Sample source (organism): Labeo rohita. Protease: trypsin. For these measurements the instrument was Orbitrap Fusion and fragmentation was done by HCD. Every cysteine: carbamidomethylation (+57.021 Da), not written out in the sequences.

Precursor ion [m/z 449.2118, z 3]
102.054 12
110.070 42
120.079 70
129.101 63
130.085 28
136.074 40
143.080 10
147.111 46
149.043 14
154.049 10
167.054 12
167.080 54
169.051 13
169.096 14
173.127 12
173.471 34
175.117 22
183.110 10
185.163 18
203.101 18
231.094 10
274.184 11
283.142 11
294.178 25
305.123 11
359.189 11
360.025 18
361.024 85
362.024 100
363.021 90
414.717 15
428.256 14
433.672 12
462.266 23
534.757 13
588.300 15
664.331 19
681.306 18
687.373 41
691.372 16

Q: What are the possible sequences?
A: QMEEHGATPAFK
How sure: 99%

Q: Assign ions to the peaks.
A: 147.111 [y1 +K], 294.178 [y2 +F], 183.110 [y3^2 +A], 462.266 [y4 +P], 691.372 [y7 +GAT], 414.717 [y8^2 +H], 129.101 [y1-H2O], 130.085 [y1-NH3], 534.757 [y10-H2O^2], 433.672 [b8-H2O^2], 102.054 [immonium E], 110.070 [immonium H], 120.079 [immonium F]

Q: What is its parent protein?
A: Hydroxysteroid dehydrogenase-like protein 2 (H4Q32_022564, A0ABQ8MDP8), residues 284 to 295.

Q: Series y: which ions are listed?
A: y1, y2, y3, y4, y7 and y8.